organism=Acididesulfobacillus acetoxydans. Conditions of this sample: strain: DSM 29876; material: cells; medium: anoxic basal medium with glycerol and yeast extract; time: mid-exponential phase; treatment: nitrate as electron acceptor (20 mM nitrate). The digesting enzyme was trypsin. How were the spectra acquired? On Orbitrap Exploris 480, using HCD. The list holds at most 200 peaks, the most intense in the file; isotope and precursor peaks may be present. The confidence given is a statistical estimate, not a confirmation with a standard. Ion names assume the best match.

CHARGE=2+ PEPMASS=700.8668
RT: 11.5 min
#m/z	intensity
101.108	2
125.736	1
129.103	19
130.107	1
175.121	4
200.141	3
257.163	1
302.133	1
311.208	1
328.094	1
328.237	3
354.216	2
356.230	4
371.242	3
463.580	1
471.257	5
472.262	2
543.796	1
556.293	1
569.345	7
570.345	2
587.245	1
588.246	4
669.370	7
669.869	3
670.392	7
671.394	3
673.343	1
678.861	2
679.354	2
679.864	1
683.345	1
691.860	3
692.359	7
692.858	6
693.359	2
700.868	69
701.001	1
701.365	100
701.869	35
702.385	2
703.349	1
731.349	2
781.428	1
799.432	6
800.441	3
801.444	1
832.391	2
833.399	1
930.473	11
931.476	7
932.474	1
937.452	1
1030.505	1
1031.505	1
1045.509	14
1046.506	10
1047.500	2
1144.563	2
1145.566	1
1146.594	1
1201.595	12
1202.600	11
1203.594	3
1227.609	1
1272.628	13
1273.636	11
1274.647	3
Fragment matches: 175.121 [y1], 371.242 [y3], 569.345 [y5], 670.392 [y6], 799.432 [y7], 930.473 [y8], 1045.509 [y9], 1144.563 [y10], 1201.595 [y11], 1272.628 [y12], 200.141 [b2], 257.163 [b3], 356.230 [b4], 471.257 [b5], 731.349 [b7], 832.391 [b8], 1030.505 [b10], 354.216 [y3-NH3], 781.428 [y7-H2O], 101.108 [a1], 328.237 [a4], 703.349 [a7], 691.860 [p-H2O²⁺], 692.359 [p-NH3²⁺], 700.868 [p²⁺], 472.262 [b5 13C], 570.345 [y5 13C], 671.394 [y6 13C], 692.858 [p-NH3²⁺ 13C], 693.359 [p-NH3²⁺ 13C2], 701.365 [p²⁺ 13C], 701.869 [p²⁺ 13C2], 800.441 [y7 13C], 801.444 [y7 13C2], 833.399 [b8 13C], 931.476 [y8 13C], 932.474 [y8 13C2], 1031.505 [b10 13C], 1046.506 [y9 13C], 1047.500 [y9 13C2], 1145.566 [y10 13C], 1202.600 [y11 13C], 1203.594 [y11 13C2], 1273.636 [y12 13C], 1274.647 [y12 13C2]
Matches:
#1 KAGVDMETPTPVR: 0.99
Modifications: none
Calculated monoisotopic mass: 1399.7129 Da
Share of listed intensity explained: 88%
Cleavages seen: 10 of 12
From protein: Oligopeptidase F (DEACI_1797, A0A8S0WN92)
Location: 569-581
Protein's organism: Acididesulfobacillus acetoxydans
Residues the ladder does not order: P9-T10, P11-V12